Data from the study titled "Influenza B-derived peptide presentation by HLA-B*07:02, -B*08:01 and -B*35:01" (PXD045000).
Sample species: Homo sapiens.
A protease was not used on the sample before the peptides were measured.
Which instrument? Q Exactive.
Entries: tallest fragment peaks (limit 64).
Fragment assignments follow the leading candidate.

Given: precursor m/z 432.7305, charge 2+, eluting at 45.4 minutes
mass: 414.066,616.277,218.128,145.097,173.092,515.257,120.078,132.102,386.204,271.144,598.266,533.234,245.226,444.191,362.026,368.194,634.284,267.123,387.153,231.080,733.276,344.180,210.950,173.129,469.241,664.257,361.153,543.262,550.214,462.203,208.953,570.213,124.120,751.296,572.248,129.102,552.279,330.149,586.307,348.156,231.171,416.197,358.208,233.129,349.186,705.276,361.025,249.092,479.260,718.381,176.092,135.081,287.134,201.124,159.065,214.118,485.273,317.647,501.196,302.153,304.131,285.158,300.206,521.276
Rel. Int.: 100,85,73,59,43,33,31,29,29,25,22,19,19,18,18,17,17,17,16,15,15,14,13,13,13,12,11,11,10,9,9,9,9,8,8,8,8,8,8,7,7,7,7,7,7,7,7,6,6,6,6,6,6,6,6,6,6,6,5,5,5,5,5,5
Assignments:
m/z 132.10: y1
m/z 145.10: a2
m/z 173.09: b2
m/z 214.12: internal GGV
m/z 231.17: y2
m/z 285.16: internal AGGV
m/z 287.13: b4
m/z 304.13: internal GVM[Oxidation]
m/z 330.15: internal VM[Oxidation]T-H2O
m/z 348.16: internal VM[Oxidation]T
m/z 358.21: a5
m/z 361.15: internal GGVM[Oxidation]
m/z 368.19: b5-H2O
m/z 386.20: b5
m/z 469.24: b6-CH4SO
m/z 479.26: y4
m/z 533.23: b6
m/z 616.28: b7-H2O
m/z 634.28: b7
Top hit: TAGGVM[Oxidation]TVL
Conf.: 99%
Mods: oxidation on M6 | Molecular formula: C36H65N9O13S | Mass error: +4.8 ppm | Share of listed intensity explained: 37% | Backbone bonds with an ion: 6 of 8 | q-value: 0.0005 | Precursor neutral mass: 863.446 Da | Residues the ladder does not order: T1-A2